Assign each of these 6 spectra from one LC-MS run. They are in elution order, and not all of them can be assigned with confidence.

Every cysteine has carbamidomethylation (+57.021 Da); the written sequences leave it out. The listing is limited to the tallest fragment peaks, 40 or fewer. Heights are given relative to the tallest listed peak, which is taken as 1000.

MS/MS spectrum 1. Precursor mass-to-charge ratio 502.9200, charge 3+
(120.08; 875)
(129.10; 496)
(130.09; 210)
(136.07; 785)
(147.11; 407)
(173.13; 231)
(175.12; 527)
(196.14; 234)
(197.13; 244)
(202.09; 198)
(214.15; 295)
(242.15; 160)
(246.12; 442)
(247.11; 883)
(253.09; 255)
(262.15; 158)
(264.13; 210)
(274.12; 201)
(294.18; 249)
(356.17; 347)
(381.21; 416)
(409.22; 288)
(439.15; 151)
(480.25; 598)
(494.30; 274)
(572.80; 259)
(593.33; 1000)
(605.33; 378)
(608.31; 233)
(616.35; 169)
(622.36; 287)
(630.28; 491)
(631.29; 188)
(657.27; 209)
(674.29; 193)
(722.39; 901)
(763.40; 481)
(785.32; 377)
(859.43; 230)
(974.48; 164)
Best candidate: AFHADDQVQLSFK via the M+1 peak
Reliability: secure
Ion assignments: 120.08 (imm F); 129.10 (y1-H2O); 130.09 (y1-NH3); 147.11 (y1); 294.18 (y2); 356.17 (b3); 381.21 (y3); 439.15 (internal-HADD); 494.30 (y4); 605.33 (y5-NH3); 622.36 (y5); 657.27 (b6); 785.32 (b7)

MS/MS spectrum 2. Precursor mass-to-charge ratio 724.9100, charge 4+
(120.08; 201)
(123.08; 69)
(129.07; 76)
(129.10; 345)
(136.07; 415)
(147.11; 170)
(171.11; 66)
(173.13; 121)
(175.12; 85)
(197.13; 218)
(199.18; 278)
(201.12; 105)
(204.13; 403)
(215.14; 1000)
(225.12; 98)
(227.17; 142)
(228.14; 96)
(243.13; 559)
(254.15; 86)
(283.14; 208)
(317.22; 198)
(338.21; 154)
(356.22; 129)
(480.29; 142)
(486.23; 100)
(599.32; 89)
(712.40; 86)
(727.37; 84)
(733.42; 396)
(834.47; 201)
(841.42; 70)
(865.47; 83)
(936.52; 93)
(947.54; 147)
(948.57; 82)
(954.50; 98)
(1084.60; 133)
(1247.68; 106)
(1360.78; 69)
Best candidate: EILIGDKNALQNIILYHLTPGVYIGK via the M+1 peak
Reliability: uncertain
Runners-up: EILIGDKNALQN(deam)IILYHLTPGVYIGK [outside chance]; EILIGDKN(deam)ALQNIILYHLTPGVYIGK [outside chance]; EILIGDKNALQ(deam)NIILYHLTPGVYIGK [outside chance]
Either deamidation, or the instrument picked a heavier isotope.
Ion assignments, assuming the first: 129.10 (y1-H2O); 136.07 (imm Y); 147.11 (y1); 171.11 (internal-IG); 199.18 (internal-IL-CO); 204.13 (y2); 215.14 (a2); 225.12 (b2-H2O); 227.17 (internal-IL); 228.14 (internal-NI); 243.13 (b2); 254.15 (internal-PGV); 317.22 (y3); 338.21 (b3-H2O); 356.22 (b3); 480.29 (y4); 733.42 (y7); 834.47 (y8); 865.47 (b8-H2O); 936.52 (b9-H2O); 947.54 (y9); 1084.60 (y10); 1247.68 (y11); 1360.78 (y12)

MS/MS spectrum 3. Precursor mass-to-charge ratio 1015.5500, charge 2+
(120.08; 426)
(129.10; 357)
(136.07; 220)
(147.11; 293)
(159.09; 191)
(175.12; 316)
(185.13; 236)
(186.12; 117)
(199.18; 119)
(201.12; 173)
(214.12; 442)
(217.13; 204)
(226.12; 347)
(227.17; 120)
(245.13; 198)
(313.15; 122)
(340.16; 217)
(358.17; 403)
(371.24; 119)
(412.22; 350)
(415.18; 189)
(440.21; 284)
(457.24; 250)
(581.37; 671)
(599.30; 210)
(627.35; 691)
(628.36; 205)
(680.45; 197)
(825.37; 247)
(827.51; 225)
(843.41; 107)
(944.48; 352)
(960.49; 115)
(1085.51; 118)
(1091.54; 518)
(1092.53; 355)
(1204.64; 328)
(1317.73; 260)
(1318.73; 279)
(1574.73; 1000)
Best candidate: ALLGDEILLFTTDGPQGLR via the M+1 peak
Reliability: probable
Ion assignments: 120.08 (imm F); 175.12 (y1); 185.13 (b2); 340.16 (internal-GPQG); 415.18 (internal-LGDE); 599.30 (b6); 627.35 (y6); 944.48 (y9); 1091.54 (y10); 1204.64 (y11); 1317.73 (y12); 1318.73 (y12 13C)

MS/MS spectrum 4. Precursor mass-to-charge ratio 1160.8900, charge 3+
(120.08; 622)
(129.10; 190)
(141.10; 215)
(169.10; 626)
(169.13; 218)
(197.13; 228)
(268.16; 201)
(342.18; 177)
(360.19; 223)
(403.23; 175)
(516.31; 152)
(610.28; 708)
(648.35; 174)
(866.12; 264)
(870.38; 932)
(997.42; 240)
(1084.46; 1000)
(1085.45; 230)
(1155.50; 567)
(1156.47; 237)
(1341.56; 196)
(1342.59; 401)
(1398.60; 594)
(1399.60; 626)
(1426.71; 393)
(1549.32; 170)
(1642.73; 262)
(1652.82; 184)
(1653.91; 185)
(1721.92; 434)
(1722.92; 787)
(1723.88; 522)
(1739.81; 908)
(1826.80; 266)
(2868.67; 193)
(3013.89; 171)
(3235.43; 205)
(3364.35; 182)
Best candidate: APVYLFEQVQHNLLSPPFGWASGSQDSSSSSR via the M+2 peak
Reliability: probable
Ion assignments: 120.08 (imm F); 141.10 (a2); 169.10 (b2); 169.13 (internal-PV-CO); 197.13 (internal-PV); 268.16 (b3); 610.28 (y6); 870.38 (y17++); 997.42 (y10); 1084.46 (y11); 1155.50 (y12); 1341.56 (y13); 1398.60 (y14); 1399.60 (y14 13C); 1426.71 (b12); 1642.73 (y16); 1721.92 (b15-H2O); 1722.92 (b15-H2O 13C); 1826.80 (y18)

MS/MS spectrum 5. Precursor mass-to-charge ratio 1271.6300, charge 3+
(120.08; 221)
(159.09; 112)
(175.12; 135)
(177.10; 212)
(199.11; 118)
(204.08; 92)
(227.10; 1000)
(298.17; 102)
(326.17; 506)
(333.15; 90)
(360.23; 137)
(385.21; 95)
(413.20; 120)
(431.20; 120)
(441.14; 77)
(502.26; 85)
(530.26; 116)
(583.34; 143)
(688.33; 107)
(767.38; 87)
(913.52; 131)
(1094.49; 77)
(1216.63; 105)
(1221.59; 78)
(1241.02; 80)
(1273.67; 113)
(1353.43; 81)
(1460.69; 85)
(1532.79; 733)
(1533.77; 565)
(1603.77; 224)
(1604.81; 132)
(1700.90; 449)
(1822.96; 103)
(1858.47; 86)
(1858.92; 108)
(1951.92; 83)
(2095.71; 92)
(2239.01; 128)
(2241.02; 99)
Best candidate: GFPEVSFQPTSVVVVTWESMAPYGGPSGSLVEEGKR via the M+2 peak
Reliability: uncertain
Ion assignments: 120.08 (imm F); 159.09 (imm W); 175.12 (y1); 177.10 (a2); 326.17 (internal-PEV); 360.23 (y3); 385.21 (internal-PTSV); 413.20 (internal-PEVS); 431.20 (b4); 530.26 (b5); 583.34 (internal-PTSVVV); 1532.79 (y15)

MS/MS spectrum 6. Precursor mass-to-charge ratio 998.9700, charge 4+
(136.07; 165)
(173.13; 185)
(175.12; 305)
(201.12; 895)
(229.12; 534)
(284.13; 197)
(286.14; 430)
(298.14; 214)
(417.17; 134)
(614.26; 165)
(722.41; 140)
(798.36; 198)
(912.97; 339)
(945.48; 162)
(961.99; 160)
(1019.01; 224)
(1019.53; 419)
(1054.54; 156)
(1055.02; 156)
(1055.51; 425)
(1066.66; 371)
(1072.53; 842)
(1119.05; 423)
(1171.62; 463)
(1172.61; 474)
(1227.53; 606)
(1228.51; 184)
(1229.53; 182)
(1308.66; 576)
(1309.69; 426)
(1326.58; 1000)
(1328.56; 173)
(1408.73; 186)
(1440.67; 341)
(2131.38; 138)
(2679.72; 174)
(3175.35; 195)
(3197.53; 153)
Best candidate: DLGMMIHEQGDVIDSIEANVESAEVHVQQANQQLSR via the M+2 peak
Reliability: probable
Ion assignments: 175.12 (y1); 201.12 (a2); 229.12 (b2); 286.14 (b3); 614.26 (b11++); 798.36 (b7); 961.99 (y17++); 1019.01 (y18++); 1054.54 (y19++); 1055.51 (y9-NH3); 1072.53 (y9); 1119.05 (y20++); 1171.62 (y10); 1227.53 (b11); 1308.66 (y11); 1326.58 (b12)

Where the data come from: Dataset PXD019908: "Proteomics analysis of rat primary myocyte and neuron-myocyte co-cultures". organism=Rattus norvegicus. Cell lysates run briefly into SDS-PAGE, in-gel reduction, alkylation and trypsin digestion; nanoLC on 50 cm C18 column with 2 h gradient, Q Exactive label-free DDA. The enzyme used for digestion was trypsin. The data come from Q Exactive.